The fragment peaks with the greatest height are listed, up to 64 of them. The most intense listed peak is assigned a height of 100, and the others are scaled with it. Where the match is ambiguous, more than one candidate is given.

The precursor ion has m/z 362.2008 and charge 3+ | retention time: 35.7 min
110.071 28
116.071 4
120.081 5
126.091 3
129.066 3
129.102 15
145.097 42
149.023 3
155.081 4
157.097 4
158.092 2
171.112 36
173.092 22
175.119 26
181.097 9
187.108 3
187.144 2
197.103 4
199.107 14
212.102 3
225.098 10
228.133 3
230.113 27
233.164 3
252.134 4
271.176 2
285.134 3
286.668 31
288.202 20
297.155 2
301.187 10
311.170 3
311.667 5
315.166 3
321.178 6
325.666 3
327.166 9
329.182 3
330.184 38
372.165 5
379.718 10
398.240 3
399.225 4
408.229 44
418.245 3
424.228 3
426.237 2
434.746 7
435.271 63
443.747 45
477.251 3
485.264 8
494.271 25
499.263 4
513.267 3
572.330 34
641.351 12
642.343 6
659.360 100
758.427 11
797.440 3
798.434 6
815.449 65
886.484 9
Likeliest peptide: PTAGVSHFLR
P(correct): 99%
Modifications: none
Intensity explained: 94%
From protein: Interleukin-12 receptor subunit beta-1 (IL12RB1, P42701)
Protein positions: 69-78
Protein's organism: Homo sapiens
Measured neutral mass: 1083.581 Da
Residues the ladder does not order: none
Peaks accounted for: 110.071 H immonium, 120.081 F immonium, 129.066 int. AG, 129.102 int. GV-28, 145.097 int. TA-28, 155.081 int. TA-18, 157.097 int. GV, 158.092 y1-17, 171.112 a2, 173.092 int. TA, 175.119 y1, 181.097 b2-18, 187.108 int. VS, 197.103 int. SH-28, 199.107 b2, 212.102 int. TAG-18, 225.098 int. SH, 228.133 int. AGV, 230.113 int. TAG, 252.134 b3-18, 271.176 y2-17, 285.134 int. HF, 286.668 y4^2, 288.202 y2, 315.166 int. AGVS, 321.178 y5-18^2, 325.666 b7^2, 327.166 b4, 329.182 int. TAGV, 330.184 y5^2, 372.165 int. SHF, 379.718 y6^2, 398.240 a5, 399.225 y7-18^2, 408.229 y7^2, 418.245 y3-17, 426.237 b5, 434.746 y8-18^2, 435.271 y3, 443.747 y8^2, 485.264 y9-18^2, 494.271 y9^2, 513.267 b6, 572.330 y4, 641.351 y5-18, 659.360 y5, 758.427 y6, 797.440 y7-18, 815.449 y7, 886.484 y8

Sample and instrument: Source species: Homo sapiens. The technique used to fragment the peptides was HCD.